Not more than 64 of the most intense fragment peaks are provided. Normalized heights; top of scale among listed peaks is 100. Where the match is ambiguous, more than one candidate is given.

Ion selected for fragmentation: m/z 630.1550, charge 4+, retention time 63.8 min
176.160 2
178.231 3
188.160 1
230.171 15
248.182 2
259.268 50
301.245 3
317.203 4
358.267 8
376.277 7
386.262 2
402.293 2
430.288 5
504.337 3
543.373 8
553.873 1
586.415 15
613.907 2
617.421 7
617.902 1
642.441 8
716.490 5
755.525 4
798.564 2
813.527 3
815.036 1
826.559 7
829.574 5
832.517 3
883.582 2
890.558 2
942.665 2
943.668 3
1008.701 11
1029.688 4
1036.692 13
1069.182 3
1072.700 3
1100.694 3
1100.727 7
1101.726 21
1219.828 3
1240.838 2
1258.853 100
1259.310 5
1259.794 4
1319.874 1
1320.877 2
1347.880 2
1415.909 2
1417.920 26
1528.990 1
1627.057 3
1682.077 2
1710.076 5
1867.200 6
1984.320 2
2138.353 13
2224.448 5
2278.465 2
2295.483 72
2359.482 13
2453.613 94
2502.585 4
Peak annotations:
376.277  y1 +K(+229.16)
586.415  y3 +PL
943.668  y4 +K(+229.16)
553.873  y5²⁺ +Y
1219.828  y6 +L
1320.877  y7 +T
1417.920  y8 +P
386.262  b2 +(+229.16)-GV
890.558  b4 +M(+15.99)K(+229.16)
1100.694  b6 +PI
826.559  b4-CH4SO
1036.692  b6-CH4SO
1347.880  b9-CH4SO
358.267  a2
1072.700  a6
1259.310  precursor²⁺
230.171  cleaved tag
Rank 1: (+229.16)-GVM(+15.99)K(+229.16)PIPTLYK(+229.16)PLK(+229.16)
Conf.: very likely
Molecular formula: C108[13C]16H209N21[15N]4O26S | Monoisotopic mass: 2516.5939 Da | Precursor error: -1.2 ppm | Share of listed intensity explained: 19% | Cleavages seen: 9 of 13 | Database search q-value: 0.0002 | Protein: Chorismate synthase (aroC, P31104)

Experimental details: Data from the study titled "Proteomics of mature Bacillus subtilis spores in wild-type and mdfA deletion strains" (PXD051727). Sample from Bacillus subtilis PY79. Experimental condition: strain: PY79; material: mature spores; extract: high pH reversed-phase peptide fraction; fraction: 8. The proteins underwent trypsin digestion. The instrument was Orbitrap Fusion.